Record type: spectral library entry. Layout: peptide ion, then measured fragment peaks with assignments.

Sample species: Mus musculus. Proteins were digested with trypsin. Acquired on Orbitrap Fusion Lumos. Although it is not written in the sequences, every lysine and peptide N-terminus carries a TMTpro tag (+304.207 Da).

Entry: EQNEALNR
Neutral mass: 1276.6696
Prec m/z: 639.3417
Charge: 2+
peak_mz | RelativeIntensity | annotation
:-: | :-: | :-:
110.071 | 23 | 
112.087 | 48 | immonium R-NH3
116.071 | 22 | 
157.072 | 22 | 
158.045 | 35 | 
158.092 | 48 | y1-NH3
171.076 | 30 | 
175.118 | 346 | y1
185.128 | 27 | 
230.169 | 112 | 
233.180 | 45 | 
238.082 | 25 | 
242.113 | 36 | 
242.149 | 29 | 
247.050 | 25 | 
255.108 | 42 | 
265.086 | 23 | 
268.673 | 28 | 
272.134 | 111 | y2-NH3
289.161 | 60 | y2
305.214 | 119 | tag ion
315.129 | 27 | NEA internal
321.208 | 28 | 
338.682 | 38 | 
355.123 | 39 | 
368.191 | 33 | 
385.219 | 51 | y3-NH3
388.288 | 32 | 
394.691 | 24 | 
402.245 | 34 | y3
403.204 | 118 | 
406.261 | 30 | a1
407.204 | 25 | 
427.251 | 114 | 
431.263 | 78 | 
434.256 | 182 | b1
443.186 | 28 | QNEA internal
451.318 | 30 | 
451.421 | 27 | 
467.314 | 87 | 
473.282 | 315 | y4
488.182 | 24 | 
550.703 | 28 | 
562.315 | 134 | b2
603.330 | 37 | 
607.317 | 79 | 
612.315 | 31 | 
621.343 | 491 | 
623.402 | 58 | 
630.334 | 48 | precursor-H2O^2
676.357 | 178 | b3
699.347 | 57 | y6-NH3
716.365 | 64 | y6
730.387 | 43 | 
777.405 | 79 | a4
805.399 | 222 | b4
827.403 | 34 | y7-NH3
844.426 | 219 | y7
846.407 | 30 | 
848.440 | 38 | a5
876.436 | 257 | b5
949.442 | 33 | 
973.465 | 43 | 
989.519 | 70 | b6
992.566 | 29 | 
1045.506 | 46 | 
1048.512 | 103 | 
1058.514 | 61 | 
1088.510 | 32 | 
1099.515 | 92 | 
1100.513 | 188 | 
1116.538 | 481 | 
1117.539 | 1000 | 
1120.690 | 36 | 
1145.533 | 54 | 
1260.652 | 141 | 
//
Estimated confidence: confident